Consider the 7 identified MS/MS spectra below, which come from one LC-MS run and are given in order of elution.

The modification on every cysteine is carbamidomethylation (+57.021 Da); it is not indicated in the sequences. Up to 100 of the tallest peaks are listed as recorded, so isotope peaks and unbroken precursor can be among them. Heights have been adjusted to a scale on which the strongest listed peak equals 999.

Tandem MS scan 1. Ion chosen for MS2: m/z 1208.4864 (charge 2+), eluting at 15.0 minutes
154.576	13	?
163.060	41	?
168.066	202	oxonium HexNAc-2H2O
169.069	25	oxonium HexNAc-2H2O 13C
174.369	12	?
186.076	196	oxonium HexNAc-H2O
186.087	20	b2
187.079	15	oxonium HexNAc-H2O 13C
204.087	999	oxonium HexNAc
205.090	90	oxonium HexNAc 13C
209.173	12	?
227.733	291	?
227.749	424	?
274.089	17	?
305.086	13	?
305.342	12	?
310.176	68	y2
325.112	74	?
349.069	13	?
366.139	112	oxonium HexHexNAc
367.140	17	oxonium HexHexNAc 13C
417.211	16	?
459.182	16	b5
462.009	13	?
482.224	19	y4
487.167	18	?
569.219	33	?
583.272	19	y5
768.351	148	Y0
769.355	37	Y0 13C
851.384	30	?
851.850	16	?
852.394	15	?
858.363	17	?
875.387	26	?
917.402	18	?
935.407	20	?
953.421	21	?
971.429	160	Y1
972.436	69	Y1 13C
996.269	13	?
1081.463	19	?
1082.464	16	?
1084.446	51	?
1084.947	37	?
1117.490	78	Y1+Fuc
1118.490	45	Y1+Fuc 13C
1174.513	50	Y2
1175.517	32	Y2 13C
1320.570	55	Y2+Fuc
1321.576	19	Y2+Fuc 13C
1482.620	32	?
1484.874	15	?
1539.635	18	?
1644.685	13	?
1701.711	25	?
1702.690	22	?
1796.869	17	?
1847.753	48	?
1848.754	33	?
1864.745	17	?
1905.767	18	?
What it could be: {"N(HexNAc5Hex3Fuc1)ATGDYK": "fairly high"}

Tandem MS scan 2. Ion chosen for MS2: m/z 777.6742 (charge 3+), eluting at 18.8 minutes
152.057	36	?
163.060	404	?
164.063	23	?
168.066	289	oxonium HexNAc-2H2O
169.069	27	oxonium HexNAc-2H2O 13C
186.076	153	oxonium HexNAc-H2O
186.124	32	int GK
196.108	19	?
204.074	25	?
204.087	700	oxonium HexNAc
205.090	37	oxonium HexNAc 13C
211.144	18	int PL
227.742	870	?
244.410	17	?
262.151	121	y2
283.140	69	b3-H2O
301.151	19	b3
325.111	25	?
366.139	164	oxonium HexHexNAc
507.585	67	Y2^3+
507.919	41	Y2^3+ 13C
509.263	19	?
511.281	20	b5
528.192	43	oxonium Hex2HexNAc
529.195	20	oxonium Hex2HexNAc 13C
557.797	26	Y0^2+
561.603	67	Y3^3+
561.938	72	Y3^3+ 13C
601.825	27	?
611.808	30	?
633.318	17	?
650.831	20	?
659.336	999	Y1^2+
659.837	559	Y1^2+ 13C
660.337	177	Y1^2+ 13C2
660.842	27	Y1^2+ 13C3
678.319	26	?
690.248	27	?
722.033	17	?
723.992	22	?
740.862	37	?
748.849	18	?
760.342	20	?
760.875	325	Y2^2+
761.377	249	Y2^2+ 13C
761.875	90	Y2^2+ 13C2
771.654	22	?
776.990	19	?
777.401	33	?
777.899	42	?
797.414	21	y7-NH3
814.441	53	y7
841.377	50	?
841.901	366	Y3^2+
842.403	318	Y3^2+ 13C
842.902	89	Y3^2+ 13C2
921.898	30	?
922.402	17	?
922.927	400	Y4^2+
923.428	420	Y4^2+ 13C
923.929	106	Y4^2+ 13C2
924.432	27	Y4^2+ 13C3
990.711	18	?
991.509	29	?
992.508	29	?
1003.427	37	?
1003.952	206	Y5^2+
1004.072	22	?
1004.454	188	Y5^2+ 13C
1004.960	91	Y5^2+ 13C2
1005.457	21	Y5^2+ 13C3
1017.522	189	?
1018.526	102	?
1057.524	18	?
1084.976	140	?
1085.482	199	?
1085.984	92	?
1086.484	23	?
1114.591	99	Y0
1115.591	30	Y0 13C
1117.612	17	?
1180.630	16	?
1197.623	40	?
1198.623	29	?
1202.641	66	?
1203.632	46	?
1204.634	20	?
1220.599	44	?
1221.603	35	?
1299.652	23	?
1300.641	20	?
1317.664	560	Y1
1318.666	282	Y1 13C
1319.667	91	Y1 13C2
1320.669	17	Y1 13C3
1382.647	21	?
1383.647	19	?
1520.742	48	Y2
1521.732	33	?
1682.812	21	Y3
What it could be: {"DGKPLLN(HexNAc2Hex5)DSR": "fairly high"}

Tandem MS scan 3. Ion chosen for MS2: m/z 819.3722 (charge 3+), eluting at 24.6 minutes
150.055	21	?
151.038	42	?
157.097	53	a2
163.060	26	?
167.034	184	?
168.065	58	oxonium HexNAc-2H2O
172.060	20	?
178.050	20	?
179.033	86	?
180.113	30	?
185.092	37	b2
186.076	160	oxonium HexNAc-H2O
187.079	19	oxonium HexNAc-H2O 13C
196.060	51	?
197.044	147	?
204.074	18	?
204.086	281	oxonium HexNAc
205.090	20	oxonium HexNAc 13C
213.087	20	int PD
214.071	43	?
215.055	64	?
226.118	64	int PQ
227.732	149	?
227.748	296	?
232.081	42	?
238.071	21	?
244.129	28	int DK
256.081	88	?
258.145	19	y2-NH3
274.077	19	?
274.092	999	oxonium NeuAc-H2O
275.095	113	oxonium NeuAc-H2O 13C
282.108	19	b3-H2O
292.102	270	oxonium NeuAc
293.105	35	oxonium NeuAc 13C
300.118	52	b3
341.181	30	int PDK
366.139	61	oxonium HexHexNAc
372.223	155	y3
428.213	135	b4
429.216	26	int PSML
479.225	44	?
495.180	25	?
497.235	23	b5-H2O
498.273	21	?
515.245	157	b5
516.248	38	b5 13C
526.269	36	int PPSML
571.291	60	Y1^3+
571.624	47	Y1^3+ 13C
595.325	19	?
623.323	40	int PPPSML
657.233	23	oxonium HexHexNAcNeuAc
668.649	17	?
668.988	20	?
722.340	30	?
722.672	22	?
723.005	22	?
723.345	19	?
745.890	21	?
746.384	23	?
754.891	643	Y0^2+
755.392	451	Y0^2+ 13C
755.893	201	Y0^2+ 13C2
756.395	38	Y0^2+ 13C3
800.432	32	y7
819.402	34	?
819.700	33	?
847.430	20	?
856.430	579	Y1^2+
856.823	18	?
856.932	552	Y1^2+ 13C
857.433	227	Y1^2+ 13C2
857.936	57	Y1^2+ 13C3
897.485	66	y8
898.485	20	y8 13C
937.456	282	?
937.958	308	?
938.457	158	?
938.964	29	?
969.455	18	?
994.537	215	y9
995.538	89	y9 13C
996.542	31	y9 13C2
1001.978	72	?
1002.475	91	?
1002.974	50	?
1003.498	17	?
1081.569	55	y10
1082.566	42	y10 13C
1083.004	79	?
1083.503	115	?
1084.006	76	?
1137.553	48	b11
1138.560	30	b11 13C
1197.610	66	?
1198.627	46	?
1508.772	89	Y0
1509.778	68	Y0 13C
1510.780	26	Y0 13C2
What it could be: {"SPDKSPPPSMLPQK with O-linked sugar of composition HexNAc1Hex1NeuAc2 (+947.323 Da) (unlocalised)": "fairly high"}

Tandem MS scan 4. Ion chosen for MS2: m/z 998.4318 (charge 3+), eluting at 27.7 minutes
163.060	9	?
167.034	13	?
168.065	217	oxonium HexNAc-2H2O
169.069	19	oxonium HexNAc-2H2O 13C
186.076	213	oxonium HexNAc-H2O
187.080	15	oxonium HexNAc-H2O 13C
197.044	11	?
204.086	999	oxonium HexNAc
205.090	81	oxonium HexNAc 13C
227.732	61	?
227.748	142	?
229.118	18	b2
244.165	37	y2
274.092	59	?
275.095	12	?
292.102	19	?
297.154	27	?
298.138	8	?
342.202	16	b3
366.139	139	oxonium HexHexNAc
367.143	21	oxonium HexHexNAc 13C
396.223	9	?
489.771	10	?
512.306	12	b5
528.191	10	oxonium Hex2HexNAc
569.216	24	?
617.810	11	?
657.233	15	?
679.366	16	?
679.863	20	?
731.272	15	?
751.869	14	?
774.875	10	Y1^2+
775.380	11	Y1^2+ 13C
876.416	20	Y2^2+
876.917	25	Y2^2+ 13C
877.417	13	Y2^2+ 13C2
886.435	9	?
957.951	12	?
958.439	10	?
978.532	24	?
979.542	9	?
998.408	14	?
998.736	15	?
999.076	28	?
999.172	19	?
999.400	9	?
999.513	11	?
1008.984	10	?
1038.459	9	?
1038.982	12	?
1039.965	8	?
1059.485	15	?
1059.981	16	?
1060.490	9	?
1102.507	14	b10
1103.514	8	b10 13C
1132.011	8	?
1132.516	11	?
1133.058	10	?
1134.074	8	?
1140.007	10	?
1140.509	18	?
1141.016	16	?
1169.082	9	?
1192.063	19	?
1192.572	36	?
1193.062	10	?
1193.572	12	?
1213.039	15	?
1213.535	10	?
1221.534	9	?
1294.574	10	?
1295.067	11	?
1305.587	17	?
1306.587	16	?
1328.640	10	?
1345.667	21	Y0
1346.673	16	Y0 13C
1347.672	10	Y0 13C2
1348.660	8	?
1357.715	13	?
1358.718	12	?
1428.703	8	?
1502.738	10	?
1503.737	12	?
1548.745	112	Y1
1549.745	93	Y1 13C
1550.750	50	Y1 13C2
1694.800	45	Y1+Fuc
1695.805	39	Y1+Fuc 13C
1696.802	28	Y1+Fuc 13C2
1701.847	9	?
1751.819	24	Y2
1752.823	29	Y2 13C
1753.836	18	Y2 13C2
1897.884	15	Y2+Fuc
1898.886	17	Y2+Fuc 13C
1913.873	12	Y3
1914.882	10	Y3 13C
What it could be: {"VELVAMNETDPK plus an N-glycan near 1648 Da; its composition is open": "fairly high"}

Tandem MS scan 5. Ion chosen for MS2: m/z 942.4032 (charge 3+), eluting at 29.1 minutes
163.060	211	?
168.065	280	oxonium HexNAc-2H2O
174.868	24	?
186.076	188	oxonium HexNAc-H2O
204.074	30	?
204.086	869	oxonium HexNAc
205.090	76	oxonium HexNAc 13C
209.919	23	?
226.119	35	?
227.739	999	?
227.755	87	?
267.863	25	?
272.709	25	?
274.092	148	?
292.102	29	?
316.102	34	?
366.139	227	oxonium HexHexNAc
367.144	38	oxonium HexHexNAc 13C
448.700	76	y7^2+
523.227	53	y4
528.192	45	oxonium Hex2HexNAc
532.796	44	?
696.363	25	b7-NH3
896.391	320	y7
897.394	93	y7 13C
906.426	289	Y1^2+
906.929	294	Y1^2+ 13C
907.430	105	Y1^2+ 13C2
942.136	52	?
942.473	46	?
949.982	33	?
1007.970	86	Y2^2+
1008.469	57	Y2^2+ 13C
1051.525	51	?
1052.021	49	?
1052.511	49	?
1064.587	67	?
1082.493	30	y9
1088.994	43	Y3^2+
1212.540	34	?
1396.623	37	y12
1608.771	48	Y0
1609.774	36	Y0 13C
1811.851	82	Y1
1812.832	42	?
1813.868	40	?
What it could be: {"LVANESVPFETSCR with an N-glycan of about 1216 Da, composition not settled": "fairly high"}

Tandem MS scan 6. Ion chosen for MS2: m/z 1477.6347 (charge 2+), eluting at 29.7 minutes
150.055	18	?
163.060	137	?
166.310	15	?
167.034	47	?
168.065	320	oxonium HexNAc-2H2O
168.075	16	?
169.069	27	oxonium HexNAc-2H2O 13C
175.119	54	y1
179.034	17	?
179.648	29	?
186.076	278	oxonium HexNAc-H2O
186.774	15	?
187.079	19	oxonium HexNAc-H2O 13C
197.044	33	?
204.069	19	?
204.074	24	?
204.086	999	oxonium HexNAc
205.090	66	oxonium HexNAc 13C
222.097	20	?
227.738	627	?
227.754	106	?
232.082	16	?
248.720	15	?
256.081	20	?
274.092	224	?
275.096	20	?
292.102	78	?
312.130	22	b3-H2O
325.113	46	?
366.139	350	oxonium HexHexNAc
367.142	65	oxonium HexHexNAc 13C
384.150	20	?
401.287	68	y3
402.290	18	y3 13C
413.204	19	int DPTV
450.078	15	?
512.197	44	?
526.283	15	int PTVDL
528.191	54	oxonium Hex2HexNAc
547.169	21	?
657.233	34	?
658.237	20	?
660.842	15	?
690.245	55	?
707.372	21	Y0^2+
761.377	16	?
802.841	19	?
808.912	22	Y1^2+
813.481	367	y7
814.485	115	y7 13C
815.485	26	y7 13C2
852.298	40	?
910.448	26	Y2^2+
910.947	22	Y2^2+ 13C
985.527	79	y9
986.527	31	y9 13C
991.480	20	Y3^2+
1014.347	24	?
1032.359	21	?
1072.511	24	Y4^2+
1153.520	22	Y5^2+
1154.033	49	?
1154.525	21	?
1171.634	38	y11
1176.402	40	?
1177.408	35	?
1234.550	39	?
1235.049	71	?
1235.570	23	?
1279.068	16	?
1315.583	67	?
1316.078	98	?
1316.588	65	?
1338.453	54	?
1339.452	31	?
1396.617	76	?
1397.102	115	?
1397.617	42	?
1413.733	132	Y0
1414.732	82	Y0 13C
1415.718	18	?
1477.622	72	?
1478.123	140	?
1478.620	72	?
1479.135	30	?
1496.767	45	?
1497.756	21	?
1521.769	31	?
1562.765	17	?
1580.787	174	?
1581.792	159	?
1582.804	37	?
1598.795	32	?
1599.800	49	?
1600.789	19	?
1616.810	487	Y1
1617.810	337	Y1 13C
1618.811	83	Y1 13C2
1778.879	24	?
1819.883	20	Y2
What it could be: {"NQSVGDPTVDLIR, glycosylated (about 1541 Da of glycan, composition uncertain)": "fairly high"}

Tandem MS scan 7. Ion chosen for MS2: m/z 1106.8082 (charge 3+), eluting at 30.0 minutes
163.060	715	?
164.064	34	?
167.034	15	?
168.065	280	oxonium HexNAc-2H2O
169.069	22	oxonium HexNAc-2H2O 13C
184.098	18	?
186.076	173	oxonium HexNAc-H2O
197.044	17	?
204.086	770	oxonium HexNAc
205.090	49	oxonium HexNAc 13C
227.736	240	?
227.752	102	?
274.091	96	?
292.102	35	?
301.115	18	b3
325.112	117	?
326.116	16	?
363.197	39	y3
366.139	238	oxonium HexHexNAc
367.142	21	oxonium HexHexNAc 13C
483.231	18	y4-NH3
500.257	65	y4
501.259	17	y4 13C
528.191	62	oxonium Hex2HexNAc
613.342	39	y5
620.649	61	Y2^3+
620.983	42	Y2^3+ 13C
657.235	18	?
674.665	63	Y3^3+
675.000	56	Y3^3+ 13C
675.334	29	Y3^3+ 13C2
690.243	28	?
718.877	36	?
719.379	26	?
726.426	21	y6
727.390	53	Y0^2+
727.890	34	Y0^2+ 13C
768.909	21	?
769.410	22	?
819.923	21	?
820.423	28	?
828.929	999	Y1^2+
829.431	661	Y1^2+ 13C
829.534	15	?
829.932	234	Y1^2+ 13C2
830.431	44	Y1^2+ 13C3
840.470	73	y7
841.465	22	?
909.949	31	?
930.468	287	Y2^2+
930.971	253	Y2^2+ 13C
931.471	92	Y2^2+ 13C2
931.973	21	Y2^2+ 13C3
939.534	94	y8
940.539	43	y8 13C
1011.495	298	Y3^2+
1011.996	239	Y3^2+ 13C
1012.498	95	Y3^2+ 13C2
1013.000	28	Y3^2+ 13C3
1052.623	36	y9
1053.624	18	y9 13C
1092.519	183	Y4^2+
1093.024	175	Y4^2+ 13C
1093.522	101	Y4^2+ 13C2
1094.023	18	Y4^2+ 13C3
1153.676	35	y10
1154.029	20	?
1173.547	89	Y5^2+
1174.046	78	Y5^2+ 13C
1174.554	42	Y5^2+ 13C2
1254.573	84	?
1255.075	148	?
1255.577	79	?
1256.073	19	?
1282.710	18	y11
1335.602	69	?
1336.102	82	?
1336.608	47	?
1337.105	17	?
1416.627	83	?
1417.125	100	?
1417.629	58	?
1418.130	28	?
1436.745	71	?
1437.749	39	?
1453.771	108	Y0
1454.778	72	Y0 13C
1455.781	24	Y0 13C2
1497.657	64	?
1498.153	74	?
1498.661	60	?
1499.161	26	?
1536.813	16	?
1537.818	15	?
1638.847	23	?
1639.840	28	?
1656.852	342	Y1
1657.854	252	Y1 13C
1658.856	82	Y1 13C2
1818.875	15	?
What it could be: {"GNETIVNLIHSTR, glycosylated (about 1865 Da of glycan, composition uncertain)": "fairly high"}

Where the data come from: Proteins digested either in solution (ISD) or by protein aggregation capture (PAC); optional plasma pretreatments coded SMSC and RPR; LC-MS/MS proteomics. For digestion, trypsin was used. The fragmentation method was HCD.